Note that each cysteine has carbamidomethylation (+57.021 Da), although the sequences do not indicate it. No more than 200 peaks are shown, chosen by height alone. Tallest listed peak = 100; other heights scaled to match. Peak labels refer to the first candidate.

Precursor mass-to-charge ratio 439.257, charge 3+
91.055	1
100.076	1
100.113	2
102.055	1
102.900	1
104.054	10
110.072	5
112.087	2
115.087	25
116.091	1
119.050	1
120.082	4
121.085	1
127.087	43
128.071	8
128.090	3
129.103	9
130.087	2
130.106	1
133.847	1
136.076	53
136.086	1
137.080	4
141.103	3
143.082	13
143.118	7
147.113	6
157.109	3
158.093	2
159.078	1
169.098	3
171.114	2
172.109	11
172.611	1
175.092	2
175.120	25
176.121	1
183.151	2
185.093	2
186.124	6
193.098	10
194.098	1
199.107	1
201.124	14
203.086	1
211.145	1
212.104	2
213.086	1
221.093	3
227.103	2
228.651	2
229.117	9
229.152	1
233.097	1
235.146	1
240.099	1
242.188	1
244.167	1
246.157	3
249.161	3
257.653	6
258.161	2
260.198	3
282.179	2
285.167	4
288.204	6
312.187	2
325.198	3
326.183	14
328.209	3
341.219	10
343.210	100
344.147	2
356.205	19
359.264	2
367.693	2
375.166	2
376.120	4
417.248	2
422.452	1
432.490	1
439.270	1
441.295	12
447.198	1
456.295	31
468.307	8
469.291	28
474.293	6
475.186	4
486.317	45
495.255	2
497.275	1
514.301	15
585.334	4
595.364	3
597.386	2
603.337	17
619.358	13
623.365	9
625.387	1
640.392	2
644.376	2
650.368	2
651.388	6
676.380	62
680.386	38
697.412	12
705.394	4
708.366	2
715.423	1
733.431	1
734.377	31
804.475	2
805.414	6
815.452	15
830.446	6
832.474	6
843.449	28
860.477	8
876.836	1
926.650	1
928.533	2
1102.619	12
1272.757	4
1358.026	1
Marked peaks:
imm. R-NH3	112.087
imm. Y	136.076
imm. Y iso1	137.080
int PA-CO	141.103
y1-H2O	157.109
y1-NH3	158.093
int PA	169.098
y3²⁺	172.109
y3²⁺ iso1	172.611
y1	175.120
y1 iso1	176.121
int LP-CO	183.151
int GY-CO	193.098
int LP	211.145
int GY	221.093
y4²⁺	228.651
y4²⁺ iso1	229.152
b4²⁺	235.146
y2	246.157
b2	285.167
b5-NH3²⁺	312.187
y3-H2O	325.198
y3-NH3	326.183
a3	328.209
y3	343.210
b3	356.205
a4	441.295
y4	456.295
b4	469.291
y5	619.358
b5-NH3	623.365
b5	640.392
y6	676.380
b6-NH3	680.386
b6	697.412
b7-NH3	843.449
b7	860.477
Peptide candidates:
1) RQALK[Carbamyl]GYLPAR (90%)
Calculated mass: 1314.7521 Da
Bond coverage: 9 of 10
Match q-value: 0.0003
Measured neutral mass: 1314.749 Da

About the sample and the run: This one is from Enterobacter cloacae. The sample: strain: ATCC 23355; material: cell lysate; extract: streptavidin enrichment of click-labelled proteins. Digestion was done with trypsin. For these measurements the instrument was Q Exactive Plus. Where isotope peaks gave a fragment's charge, it was converted to its singly charged m/z.